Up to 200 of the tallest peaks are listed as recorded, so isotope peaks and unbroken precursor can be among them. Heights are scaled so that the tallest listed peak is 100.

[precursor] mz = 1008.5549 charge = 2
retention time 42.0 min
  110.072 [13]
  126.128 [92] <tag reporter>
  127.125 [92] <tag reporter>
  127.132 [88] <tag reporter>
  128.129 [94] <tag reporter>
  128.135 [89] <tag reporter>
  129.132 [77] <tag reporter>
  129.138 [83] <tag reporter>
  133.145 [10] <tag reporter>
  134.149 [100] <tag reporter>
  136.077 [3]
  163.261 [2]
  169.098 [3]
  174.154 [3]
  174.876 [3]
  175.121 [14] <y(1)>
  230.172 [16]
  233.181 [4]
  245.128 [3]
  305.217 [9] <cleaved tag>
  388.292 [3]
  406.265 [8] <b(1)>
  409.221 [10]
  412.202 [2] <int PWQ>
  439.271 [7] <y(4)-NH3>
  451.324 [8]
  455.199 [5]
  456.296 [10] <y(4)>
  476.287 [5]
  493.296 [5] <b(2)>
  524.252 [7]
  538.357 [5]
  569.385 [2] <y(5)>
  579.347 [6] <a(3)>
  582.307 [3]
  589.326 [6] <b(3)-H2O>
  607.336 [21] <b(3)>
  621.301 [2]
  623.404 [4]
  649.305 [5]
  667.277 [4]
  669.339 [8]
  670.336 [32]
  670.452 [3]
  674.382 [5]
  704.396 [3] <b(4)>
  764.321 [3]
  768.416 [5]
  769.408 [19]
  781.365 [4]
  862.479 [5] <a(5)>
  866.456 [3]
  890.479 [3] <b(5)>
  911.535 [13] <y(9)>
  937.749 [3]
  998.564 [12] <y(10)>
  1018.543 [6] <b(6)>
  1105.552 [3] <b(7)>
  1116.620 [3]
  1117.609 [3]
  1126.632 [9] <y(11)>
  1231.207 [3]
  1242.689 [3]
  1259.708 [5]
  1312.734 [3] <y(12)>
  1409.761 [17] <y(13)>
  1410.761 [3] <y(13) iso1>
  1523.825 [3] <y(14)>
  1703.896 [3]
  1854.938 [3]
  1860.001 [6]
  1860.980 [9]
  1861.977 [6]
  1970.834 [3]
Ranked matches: {"(tmtpro)-TSNPWQSPSGTLPALR": "confident"}
Mass error: +9.5 ppm
Matched intensity: 79%
Cleavages seen: 10 of 15
Protein match: Metaxin-1 (Mtx1, P47802)
Protein positions: 42-57
Precursor neutral mass: 2015.095 Da
Order taken from the database: P8-T11, P13-L15

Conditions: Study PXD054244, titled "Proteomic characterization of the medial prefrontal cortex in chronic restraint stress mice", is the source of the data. Species: Mus musculus. The sample: material: medial prefrontal cortex. The sample was digested using trypsin. The spectra were recorded on Orbitrap Fusion Lumos.